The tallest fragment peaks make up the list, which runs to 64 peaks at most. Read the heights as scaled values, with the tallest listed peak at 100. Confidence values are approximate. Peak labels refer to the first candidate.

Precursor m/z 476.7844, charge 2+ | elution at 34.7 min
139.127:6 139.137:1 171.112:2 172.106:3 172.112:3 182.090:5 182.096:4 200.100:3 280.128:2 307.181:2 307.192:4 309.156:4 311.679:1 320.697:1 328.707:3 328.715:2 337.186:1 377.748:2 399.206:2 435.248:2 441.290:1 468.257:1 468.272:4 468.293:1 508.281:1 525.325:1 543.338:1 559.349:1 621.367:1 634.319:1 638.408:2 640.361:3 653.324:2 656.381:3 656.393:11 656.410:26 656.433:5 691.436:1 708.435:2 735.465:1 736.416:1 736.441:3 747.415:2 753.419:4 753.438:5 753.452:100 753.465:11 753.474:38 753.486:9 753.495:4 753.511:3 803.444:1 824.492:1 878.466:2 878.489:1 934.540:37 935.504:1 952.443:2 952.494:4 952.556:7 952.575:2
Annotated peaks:
ion	m/z
y5	559.35
y6 +P	656.41
y6²⁺	328.71
y7 +P	753.47
y8 +A	824.49
b2 +QA	200.10
y2-H2O	171.11
y4-NH3	441.29
y6-H2O	638.41
y7-H2O	735.47
y7-NH3	736.44
b2-H2O	182.09
b3-NH3	280.13
b6-NH3	634.32
b7-NH3	747.42
b8-H2O	803.44
a2	172.11
prec-NH3²⁺	468.27
prec	952.56
Assignment: QAPPTRIGL [99%]
Chemical formula: C42H73N13O12
Mass error: +4.3 ppm
Share of listed intensity explained: 22%
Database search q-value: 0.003
From protein: Eukaryotic translation initiation factor 3 subunit A (EIF3A, Q14152)
Residues: 362-370
Protein's organism: Homo sapiens
Precursor neutral mass: 951.554 Da
Stretches of unproven order: T5-L9

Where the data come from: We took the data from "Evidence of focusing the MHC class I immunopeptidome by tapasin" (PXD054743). This one is from Homo sapiens. Experimental condition: strain: LCL 721.220; material: B-lymphoblast cell line; genotype: HLA-B*44:05 with tapasin; extract: MHC class I immunoaffinity purified peptides, acid eluted; fraction: 4. No protease was used to prepare these peptides. The experiment used TripleTOF 5600 as its mass spectrometer.